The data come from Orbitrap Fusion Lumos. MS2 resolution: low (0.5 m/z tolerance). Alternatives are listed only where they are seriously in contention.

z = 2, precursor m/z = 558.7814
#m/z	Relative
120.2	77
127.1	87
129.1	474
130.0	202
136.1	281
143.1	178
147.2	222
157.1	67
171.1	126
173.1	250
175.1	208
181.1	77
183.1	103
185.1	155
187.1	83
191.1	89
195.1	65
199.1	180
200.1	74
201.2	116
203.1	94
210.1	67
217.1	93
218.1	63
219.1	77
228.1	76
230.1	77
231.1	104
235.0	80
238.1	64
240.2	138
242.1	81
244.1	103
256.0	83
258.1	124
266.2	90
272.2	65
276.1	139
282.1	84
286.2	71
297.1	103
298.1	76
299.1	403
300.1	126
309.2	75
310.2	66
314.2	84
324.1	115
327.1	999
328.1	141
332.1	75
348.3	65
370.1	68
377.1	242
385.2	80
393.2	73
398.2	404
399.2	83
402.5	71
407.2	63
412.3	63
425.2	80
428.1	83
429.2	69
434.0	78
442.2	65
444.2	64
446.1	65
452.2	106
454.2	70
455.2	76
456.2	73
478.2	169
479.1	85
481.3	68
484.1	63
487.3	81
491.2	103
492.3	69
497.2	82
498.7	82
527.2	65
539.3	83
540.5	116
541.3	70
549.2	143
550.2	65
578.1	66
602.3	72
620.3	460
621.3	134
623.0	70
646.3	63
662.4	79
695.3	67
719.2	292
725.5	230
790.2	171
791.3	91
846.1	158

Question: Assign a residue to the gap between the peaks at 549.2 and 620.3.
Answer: A difference of 71.1 is observed; it matches alanine (A), residue mass 71.0.

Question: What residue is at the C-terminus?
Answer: The residue is lysine (K).

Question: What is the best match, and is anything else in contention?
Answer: [Ammonia-loss]-QSGAAVAATTEK
Posterior probability: 99%

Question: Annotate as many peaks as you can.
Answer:
129.1 y1-H2O
147.2 y1
171.1 a2
181.1 b2-H2O
199.1 b2
228.1 a3
238.1 b3-H2O
256.0 b3
258.1 y2-H2O
276.1 y2
299.1 a4
309.2 b4-H2O
327.1 b4
370.1 a5
377.1 y3
398.2 b5
399.2 b5 isotope
478.2 y4
497.2 b6
549.2 y5
602.3 y6-H2O
620.3 y6
719.2 y7
790.2 y8
791.3 y8 isotope

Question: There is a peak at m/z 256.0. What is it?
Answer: It is b3 at m/z 256.0: the first 3 residues (QSG), charge 1+.

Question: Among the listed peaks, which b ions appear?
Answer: b2, b3, b4, b5 and b6.